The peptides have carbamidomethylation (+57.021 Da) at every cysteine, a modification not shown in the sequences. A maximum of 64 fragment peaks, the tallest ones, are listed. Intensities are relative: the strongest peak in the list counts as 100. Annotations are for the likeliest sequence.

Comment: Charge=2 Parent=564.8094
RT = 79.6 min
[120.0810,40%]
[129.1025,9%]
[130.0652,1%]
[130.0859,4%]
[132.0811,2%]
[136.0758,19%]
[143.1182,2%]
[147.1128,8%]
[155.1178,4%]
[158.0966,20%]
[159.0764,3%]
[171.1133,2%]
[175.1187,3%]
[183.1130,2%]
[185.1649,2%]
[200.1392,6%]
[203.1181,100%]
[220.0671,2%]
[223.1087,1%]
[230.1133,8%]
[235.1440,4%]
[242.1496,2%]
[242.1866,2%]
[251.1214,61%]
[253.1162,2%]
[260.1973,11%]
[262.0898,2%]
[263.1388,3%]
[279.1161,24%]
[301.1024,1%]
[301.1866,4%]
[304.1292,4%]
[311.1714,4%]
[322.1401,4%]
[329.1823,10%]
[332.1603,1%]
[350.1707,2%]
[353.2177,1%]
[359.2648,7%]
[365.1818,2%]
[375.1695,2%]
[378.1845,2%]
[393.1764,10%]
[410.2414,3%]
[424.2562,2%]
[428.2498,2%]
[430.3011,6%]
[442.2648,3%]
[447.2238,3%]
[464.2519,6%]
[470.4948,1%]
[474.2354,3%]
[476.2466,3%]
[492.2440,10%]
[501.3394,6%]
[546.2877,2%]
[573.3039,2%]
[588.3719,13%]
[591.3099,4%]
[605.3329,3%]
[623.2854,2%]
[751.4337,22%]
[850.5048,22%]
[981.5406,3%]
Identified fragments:
147.1128 → y1+ +K
260.1973 → y2+ +L
359.2648 → y3+ +V
430.3011 → y4+ +A
501.3394 → y5+ +A
588.3719 → y6+ +S
751.4337 → y7+ +Y
850.5048 → y8+ +V
981.5406 → y9+ +M
279.1161 → b2+ +FM
378.1845 → b3+ +V
129.1025 → y1-H2O+
130.0859 → y1-NH3+
242.1866 → y2-H2O+
251.1214 → a2+
143.1182 → int. AV-CO
159.0764 → int. SA
171.1133 → int. AV
230.1133 → int. SAA
235.1440 → int. VY-CO
242.1496 → int. AAV
263.1388 → int. VY
304.1292 → int. YSA-H2O
322.1401 → int. YSA
329.1823 → int. SAAV
332.1603 → int. VYS-H2O
350.1707 → int. VYS
393.1764 → int. YSAA
120.0810 → immonium F
136.0758 → immonium Y
Possible sequences:
1. FMVYSAAVLK: secure
Formula: C54H85N11O13S
Calculated mass: 1127.6049 Da
Precursor error: -0.6 ppm
Bond coverage: 9 of 9
Observed mass: 1127.604 Da
Stretches of unproven order: none

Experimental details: Recorded for this sample: organism: Clostridium kluyveri-dominated enrichment culture; material: cell pellet; medium: mineral medium. Peptides were generated by digestion with trypsin. For these measurements the instrument was Q Exactive and fragmentation was done by HCD.